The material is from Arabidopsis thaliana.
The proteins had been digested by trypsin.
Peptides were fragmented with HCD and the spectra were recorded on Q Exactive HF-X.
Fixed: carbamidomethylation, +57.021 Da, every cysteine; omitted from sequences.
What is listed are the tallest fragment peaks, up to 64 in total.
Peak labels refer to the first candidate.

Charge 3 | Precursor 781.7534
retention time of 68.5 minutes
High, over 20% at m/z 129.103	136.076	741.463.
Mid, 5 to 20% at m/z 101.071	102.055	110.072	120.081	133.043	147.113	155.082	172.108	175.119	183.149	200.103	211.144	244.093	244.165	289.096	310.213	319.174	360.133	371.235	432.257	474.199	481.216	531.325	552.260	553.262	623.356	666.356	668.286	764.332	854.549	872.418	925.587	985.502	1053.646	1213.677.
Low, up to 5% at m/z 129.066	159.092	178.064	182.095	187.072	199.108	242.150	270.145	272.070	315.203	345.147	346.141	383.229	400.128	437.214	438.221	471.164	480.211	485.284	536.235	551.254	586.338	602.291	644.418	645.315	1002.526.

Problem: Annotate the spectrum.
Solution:
y1 +R	175.119
y3 +SG	319.174
y4 +L	432.257
y5 +V	531.325
y6 +I	644.418
y7 +P	741.463
y7++	371.235
y8 +L	854.549
y9 +A	925.587
y10 +Q	1053.646
y11 +C	1213.677
b2 +QA	200.103
b9	1002.526
b2-H2O	182.095
b3-NH3	346.141
b4-H2O	474.199
b5-H2O	602.291
b8-NH3	872.418
b9-NH3	985.502
a1	101.071
a2	172.108
int LP-CO	183.149
int PT	199.108
int LP	211.144
int IQ	242.150
int PTA	270.145
int QC	289.096
int PIV	310.213
int CQA	360.133
int PTAI	383.229
E immonium	102.055
C(cam) immonium	133.043
Y immonium	136.076

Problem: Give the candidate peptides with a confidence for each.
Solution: QAYEKPTAIQCQALPIVLSGR (very high, 99%)

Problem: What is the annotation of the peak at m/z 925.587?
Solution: The peak at m/z 925.587 is the ion y9, which here means the last 9 residues (ALPIVLSGR), charge 1+.